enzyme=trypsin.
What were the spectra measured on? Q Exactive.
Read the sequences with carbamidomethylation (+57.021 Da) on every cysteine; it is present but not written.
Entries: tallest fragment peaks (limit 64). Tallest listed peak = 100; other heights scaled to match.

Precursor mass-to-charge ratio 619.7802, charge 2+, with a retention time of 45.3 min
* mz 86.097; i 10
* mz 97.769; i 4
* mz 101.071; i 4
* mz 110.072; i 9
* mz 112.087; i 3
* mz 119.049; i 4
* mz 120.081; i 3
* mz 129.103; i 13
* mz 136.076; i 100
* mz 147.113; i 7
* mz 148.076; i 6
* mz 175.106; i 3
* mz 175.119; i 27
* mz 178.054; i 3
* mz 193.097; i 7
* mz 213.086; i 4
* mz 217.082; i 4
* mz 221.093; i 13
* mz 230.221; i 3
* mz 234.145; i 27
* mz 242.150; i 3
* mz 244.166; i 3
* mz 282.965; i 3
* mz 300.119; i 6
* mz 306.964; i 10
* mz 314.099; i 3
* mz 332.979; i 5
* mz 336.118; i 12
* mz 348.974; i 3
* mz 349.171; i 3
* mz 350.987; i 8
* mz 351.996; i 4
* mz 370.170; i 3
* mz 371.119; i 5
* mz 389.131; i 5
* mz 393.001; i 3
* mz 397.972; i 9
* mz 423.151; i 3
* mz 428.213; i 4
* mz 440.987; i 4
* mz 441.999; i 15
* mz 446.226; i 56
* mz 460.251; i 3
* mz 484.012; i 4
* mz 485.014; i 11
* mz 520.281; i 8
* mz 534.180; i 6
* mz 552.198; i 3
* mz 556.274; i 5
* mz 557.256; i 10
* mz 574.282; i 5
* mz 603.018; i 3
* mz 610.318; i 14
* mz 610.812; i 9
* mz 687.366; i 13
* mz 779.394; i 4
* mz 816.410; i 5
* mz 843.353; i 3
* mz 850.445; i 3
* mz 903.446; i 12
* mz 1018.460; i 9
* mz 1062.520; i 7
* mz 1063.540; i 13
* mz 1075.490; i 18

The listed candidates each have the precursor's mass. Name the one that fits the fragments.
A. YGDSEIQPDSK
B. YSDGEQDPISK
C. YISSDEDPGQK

It's A: YGDSEIQPDSK.

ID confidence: 99%
Fragment annotation: 86.10: Imm-L/I, 101.07: Imm-Q, 129.10: y1-H2O, 136.08: Imm-Y, 147.11: y1, 193.10: a2, 213.09: int PD, 217.08: int SE, 221.09: b2, 234.15: y2, 242.15: int IQ, 300.12: int PDS, 336.12: b3, 349.17: y3, 389.13: int GDSE, 423.15: b4, 428.21: y4-H2O, 446.23: y4, 534.18: b5-H2O, 552.20: b5, 556.27: y5-H2O, 557.26: y5-NH3, 574.28: y5, 687.37: y6, 816.41: y7, 903.45: y8, 1018.46: y9, 1075.49: y10